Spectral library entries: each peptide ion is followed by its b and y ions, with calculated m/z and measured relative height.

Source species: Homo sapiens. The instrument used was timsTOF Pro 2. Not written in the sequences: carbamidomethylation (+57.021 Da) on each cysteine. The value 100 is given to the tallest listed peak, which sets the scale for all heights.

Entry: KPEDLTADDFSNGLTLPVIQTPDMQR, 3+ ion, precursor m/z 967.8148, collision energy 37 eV
438.2056  50 y7++
470.2245  25 b4+
583.3086  44 b5+
592.8082  100 y10++
610.2775  45 b11++
646.2977  32 y5+
649.3503  41 y11++
684.3563  27 b6+
695.8097  73 b13++
699.8741  43 y12++
747.3454  27 y6+
756.4161  45 y13++
802.8755  32 b15++
859.4176  31 b16++
875.4040  38 y7+
985.4473  5 b9+
988.4880  29 y8+
1014.0202  39 b19++
1078.0496  47 b20++
1087.5564  63 y9+
1132.5157  42 b10+
1184.6093  25 y10+
1219.5477  22 b11+
1297.6932  33 y11+
1300.1334  34 b24++
1390.6121  17 b13+
1398.7410  22 y12+
1604.7439  24 b15+

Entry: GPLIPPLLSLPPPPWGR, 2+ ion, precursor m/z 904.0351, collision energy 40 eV
268.1656  52 b3+
381.2496  35 b4+
612.3253  45 y5+
709.3780  61 y6+
806.4308  100 y7+
1006.5469  61 y9+
1292.7977  9 b13+
1329.7678  65 y12+
1426.8206  61 y13+

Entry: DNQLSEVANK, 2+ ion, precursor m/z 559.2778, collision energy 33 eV
230.0771  60 b2+
261.1557  30 y2+
332.1928  35 y3+
358.1357  46 b3+
431.2613  57 y4+
471.2198  36 b4+
560.3038  85 y5+
647.3359  100 y6+
687.2944  60 b6+
760.4199  49 y7+
888.4785  41 y8+